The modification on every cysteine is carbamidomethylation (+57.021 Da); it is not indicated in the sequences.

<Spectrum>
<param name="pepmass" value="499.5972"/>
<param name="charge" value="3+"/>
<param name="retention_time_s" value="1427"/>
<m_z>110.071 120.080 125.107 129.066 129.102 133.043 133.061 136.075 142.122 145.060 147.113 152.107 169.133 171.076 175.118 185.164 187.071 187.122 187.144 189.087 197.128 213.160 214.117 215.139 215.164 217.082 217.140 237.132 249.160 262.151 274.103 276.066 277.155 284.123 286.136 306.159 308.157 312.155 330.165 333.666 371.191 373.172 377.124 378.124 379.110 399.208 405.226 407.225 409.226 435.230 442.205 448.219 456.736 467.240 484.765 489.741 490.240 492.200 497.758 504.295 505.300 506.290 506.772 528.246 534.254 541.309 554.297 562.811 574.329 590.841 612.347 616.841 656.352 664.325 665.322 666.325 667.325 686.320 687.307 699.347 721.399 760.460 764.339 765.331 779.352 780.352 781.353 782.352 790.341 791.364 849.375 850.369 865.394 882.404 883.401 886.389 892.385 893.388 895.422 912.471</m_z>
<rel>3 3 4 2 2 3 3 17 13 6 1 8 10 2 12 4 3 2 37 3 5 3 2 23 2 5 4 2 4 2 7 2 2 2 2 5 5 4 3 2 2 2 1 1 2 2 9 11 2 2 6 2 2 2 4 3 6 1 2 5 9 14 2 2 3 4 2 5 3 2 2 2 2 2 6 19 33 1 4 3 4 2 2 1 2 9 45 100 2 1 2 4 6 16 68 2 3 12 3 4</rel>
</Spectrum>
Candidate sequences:
1. SGEVLVNVK[Carbamyl]EHSR, probability 0.35
Fragment ions: 110.071 = imm. H | 145.060 = b2 | 175.118 = y1 | 262.151 = y2 | 274.103 = b3 | 373.172 = b4 | 399.208 = y3 | 448.219 = y7-NH3^2 | 456.736 = y7^2 | 497.758 = y8-NH3^2 | 528.246 = y4 | 554.297 = y9-NH3^2 | 562.811 = y9^2 | 612.347 = y10^2 | 699.347 = y5 | 895.422 = y7-NH3 | 912.471 = y7

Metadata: Origin (species): Homo sapiens. The sample: material: colon biopsy tissue; clinical group: severe ulcerative colitis; treatment: none (no infliximab history). Protease for the digest: trypsin. These are HCD spectra acquired on Orbitrap Exploris 480.